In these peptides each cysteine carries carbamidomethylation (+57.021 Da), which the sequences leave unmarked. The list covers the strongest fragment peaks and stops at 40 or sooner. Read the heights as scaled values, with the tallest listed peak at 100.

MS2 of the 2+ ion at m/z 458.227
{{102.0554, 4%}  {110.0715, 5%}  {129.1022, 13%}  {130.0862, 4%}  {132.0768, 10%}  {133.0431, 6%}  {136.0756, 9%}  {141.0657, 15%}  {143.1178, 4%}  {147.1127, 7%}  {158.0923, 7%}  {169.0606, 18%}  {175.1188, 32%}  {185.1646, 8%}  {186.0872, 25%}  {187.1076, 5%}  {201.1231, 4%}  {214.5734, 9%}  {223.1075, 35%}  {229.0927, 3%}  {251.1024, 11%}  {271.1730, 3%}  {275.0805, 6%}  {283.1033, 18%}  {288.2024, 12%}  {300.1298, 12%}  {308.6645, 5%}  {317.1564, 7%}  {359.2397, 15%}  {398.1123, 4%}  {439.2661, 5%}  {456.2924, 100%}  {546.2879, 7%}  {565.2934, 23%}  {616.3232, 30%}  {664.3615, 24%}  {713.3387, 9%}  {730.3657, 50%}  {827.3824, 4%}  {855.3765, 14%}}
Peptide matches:
- ANNCPALR, probability 99%
Calculated mass: 914.4392 Da
Explained intensity: 62%
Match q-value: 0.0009
Species: Homo sapiens
Precursor neutral mass: 914.439 Da
Cleavage: one end was not made by the enzyme
Peak identities:
C(cam) immonium: 133.0431
a2: 158.0923
b2-NH3: 169.0606
y1: 175.1188
b2: 186.0872
internal NN: 229.0927
y2-NH3: 271.1730
internal NC: 275.0805
b3-NH3: 283.1033
y2: 288.2024
b3: 300.1298
y5++: 308.6645
y3: 359.2397
y4-NH3: 439.2661
y4: 456.2924
y5: 616.3232
y6-NH3: 713.3387
y6: 730.3657
y7-NH3: 827.3824

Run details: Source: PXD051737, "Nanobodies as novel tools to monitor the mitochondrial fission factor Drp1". Source species: Homo sapiens. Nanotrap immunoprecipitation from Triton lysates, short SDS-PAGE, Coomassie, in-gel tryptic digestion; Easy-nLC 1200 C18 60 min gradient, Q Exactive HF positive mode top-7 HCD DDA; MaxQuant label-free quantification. The sample: strain: U2OS; material: cell lysate pull-down (bound fraction); extract: nanotrap immunoprecipitation. Proteolysis: trypsin. Measured on Q Exactive HF. Note that fragments of known charge are reported as if singly charged.